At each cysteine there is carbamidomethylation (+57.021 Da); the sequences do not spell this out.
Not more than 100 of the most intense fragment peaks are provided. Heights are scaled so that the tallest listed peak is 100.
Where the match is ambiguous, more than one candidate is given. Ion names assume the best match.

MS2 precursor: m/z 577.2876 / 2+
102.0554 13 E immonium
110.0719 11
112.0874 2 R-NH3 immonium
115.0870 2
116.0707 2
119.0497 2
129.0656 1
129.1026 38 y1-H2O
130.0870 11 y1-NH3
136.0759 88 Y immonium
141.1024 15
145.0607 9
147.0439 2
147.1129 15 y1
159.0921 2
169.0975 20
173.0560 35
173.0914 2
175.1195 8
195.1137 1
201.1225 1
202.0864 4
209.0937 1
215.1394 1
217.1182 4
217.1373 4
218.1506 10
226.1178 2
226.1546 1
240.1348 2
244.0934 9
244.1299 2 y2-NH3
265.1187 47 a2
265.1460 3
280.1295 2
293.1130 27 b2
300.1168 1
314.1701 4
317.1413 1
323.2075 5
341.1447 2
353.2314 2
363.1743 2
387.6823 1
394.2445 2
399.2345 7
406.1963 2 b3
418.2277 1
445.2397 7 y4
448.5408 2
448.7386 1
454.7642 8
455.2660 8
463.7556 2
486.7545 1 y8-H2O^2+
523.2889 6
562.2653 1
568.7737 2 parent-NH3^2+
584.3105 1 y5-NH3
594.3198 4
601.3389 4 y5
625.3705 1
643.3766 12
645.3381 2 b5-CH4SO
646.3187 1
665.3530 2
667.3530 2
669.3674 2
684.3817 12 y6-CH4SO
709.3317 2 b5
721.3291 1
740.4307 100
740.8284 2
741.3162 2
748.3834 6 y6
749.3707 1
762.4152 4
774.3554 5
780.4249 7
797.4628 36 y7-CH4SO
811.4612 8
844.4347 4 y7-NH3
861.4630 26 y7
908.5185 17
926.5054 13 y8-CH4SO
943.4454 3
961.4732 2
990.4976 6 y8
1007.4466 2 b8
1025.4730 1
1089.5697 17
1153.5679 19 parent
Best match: YELM[Oxidation]RPSNK
Est. probability: 99%
Alternatives: nothing close
Modifications: oxidation on M4
Formula: C49H80N14O16S
Precursor mass error: +0.8 ppm
Share of listed intensity explained: 49%
Bonds covered: 6 of 8
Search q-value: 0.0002
From protein: Histone-lysine N-methyltransferase EHMT1 (EHMT1, Q9H9B1)
Organism: Homo sapiens
Precursor neutral mass: 1152.561 Da

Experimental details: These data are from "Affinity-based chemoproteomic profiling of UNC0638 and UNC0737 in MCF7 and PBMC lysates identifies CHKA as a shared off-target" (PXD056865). Biological source: Homo sapiens. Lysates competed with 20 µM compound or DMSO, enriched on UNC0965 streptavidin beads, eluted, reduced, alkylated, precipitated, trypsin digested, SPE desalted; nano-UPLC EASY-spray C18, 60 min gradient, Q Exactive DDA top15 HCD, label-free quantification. The sample: strain: MCF7; material: whole cell lysate; extract: affinity pull-down on immobilised UNC0965 (biotinylated UNC0638). For digestion, trypsin was used. Acquired on Q Exactive. Fragment m/z values are singly charged equivalents where a charge could be assigned, and as recorded otherwise.